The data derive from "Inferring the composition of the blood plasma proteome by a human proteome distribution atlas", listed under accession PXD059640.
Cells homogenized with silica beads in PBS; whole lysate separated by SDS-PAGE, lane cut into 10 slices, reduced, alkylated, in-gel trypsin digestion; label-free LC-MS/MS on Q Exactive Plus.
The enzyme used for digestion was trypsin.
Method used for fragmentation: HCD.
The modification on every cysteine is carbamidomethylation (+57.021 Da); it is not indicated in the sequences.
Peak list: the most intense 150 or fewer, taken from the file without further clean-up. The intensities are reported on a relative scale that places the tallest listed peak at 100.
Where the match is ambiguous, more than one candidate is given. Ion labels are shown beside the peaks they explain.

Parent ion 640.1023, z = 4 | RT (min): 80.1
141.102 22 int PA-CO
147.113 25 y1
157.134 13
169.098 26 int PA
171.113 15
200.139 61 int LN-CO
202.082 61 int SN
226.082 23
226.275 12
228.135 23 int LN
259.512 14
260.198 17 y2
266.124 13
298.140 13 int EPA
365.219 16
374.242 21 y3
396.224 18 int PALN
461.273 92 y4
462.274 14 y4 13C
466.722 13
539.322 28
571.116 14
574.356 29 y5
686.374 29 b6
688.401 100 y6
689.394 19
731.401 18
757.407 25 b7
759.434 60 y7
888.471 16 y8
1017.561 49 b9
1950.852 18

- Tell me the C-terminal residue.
  Lysine (K).

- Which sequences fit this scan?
  KISELDAFLKEPALNEANLSNLK
Assignment confidence: near certain, 99%

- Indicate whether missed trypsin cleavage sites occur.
  After K1 and K10; 2 in total.